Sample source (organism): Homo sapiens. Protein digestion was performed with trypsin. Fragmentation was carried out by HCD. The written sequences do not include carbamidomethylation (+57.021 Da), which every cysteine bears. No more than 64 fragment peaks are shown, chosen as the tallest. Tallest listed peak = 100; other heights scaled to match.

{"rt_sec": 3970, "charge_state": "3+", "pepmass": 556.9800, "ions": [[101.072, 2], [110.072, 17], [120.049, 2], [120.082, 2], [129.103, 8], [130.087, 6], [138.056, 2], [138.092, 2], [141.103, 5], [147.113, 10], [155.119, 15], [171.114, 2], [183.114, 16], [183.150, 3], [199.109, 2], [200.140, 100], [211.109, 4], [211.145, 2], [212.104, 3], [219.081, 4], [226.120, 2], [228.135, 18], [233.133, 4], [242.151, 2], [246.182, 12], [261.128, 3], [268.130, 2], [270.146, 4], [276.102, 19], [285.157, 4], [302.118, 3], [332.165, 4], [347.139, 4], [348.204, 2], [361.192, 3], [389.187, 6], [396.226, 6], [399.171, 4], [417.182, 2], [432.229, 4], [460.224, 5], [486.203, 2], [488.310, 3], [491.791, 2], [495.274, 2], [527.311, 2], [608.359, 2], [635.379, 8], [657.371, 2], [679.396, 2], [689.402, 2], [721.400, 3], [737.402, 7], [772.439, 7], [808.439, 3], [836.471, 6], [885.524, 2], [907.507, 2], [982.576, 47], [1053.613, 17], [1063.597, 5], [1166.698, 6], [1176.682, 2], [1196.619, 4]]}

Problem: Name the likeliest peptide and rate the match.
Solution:
1. NLGAM[Oxidation]IAPLHFLEVK (99%)

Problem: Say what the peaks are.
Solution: [(110.072, "imm(H)"), (120.082, "imm(F)"), (129.103, "y1-H2O"), (130.087, "y1-NH3"), (147.113, "y1"), (171.114, "int. LG"), (183.150, "int. PL-CO"), (200.140, "a2"), (211.109, "b2-NH3"), (211.145, "int. PL"), (219.081, "int. AM[Oxidation]"), (228.135, "b2"), (233.133, "int. M[Oxidation]I-CO"), (242.151, "int. LGA"), (246.182, "y2"), (261.128, "int. M[Oxidation]I"), (268.130, "b3-NH3"), (276.102, "int. GAM[Oxidation]"), (285.157, "b3"), (332.165, "int. AM[Oxidation]I"), (348.204, "int. PLH"), (389.187, "int. LGAM[Oxidation]"), (486.203, "b5-NH3"), (488.310, "y4"), (491.791, "y8++"), (495.274, "int. PLHF"), (527.311, "y9++"), (608.359, "int. PLHFL"), (635.379, "y5"), (657.371, "y11++"), (689.402, "y13-CH4SO++"), (721.400, "y13++"), (737.402, "int. PLHFLE"), (772.439, "y6"), (885.524, "y7"), (982.576, "y8"), (1053.613, "y9"), (1166.698, "y10")]

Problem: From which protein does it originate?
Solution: Jun dimerization protein 2 (JDP2, Q8WYK2), residues 42 to 56.

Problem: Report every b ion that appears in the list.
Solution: b2 and b3.

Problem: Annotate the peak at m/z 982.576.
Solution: mz=982.576; ion=y8; description=the last 8 residues (PLHFLEVK), charge 1+

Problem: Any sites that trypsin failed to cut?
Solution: Zero.